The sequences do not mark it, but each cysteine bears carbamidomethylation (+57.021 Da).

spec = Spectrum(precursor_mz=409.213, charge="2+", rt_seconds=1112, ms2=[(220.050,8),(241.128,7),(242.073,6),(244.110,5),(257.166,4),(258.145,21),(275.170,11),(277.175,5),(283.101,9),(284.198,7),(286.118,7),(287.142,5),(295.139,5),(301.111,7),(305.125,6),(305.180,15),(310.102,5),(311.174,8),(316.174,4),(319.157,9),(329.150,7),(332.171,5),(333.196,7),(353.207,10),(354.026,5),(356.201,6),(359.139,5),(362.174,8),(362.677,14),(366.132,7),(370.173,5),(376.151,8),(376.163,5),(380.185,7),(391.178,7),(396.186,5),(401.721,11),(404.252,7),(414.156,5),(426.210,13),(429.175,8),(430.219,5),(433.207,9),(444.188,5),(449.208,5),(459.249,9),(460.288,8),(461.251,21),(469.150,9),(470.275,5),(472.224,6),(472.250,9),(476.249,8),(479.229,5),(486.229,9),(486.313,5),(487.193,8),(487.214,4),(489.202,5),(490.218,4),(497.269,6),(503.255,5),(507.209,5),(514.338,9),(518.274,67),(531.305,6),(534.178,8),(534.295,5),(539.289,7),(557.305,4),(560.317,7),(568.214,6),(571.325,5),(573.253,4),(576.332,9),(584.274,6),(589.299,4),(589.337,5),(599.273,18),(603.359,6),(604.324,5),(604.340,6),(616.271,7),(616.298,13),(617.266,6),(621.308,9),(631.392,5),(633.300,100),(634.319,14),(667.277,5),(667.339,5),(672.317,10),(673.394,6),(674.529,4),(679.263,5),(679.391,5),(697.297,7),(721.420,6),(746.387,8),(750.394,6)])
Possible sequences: {"ALDGWQK": "99%"}
Modifications: none
Molecular formula: C37H56N10O11
Monoisotopic mass: 816.4130 Da
Cleavages seen: 5 of 6
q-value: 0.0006
Source protein: Putative pterin-4-alpha-carbinolamine dehydratase (BruAb1_0080, Q57FT6)
Protein's organism: Brucella abortus
Neutral mass: 816.411 Da
Stretches of unproven order: Q6-K7
Fragment ions: [(633.300, "y5+"), (518.274, "y4+"), (461.251, "y3+"), (258.145, "y2-NH3+"), (275.170, "y2+"), (487.193, "int(DGWQ)"), (746.387, "y6+"), (616.271, "y5-NH3+")]

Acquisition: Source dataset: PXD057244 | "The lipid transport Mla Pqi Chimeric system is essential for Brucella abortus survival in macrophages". The specimen is from Brucella abortus. Sample details: material: cell lysate; extract: Strep-tag affinity pull-down of MpcA (MagStrep XT beads). Protein digestion was performed with trypsin. Which instrument? timsTOF Pro.